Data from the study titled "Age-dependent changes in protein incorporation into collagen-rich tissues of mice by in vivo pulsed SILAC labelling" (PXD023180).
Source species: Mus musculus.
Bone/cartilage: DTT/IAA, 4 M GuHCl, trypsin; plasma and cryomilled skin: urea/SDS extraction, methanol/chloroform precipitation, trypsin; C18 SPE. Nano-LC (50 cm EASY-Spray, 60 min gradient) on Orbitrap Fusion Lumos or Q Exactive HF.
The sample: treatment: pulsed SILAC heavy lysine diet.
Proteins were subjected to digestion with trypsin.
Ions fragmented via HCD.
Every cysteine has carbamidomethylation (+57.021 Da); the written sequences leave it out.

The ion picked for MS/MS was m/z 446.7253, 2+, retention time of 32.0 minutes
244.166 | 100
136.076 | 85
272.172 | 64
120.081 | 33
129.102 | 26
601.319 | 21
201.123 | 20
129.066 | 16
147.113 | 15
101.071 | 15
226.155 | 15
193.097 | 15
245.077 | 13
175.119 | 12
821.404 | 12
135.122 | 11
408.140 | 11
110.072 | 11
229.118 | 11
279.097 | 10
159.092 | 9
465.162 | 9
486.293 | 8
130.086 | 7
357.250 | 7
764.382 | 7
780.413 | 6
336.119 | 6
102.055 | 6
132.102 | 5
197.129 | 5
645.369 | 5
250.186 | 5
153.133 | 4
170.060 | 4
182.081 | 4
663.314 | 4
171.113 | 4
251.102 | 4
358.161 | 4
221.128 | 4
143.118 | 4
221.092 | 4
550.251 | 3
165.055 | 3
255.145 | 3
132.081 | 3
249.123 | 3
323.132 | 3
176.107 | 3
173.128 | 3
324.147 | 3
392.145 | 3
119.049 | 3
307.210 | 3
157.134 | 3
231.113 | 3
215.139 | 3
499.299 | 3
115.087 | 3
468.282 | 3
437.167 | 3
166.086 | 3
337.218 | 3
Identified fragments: 147.113 = y1; 244.166 = y2; 357.250 = y3; 486.293 = y4; 601.319 = y5; 764.382 = y6; 821.404 = y7; 129.066 = b2; 129.102 = y1-H2O; 130.086 = y1-NH3; 226.155 = y2-H2O; 468.282 = y4-H2O; 101.071 = a2; 193.097 = int(GY-CO); 221.092 = int(GY); 245.077 = int(N(+0.98)E); 251.102 = int(YN(+0.98)-CO); 279.097 = int(YN(+0.98)); 336.119 = int(GYN(+0.98)); 358.161 = int(N(+0.98)EI); 408.140 = int(YN(+0.98)E); 465.162 = int(GYN(+0.98)E); 102.055 = imm. E; 136.076 = imm. Y
Proposed sequence: AGYN(+0.98)EIPK
Posterior probability: 0.99
Calculated monoisotopic mass: 891.4338 Da | Precursor error: +2.5 ppm | Matched intensity: 60% | Bond coverage: 7 of 7 | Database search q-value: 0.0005 | Protein: Matrix extracellular phosphoglycoprotein (Mepe, Q8K4L6) | Position in protein: 327-334 | Species: Mus musculus | Order not shown by the fragments: none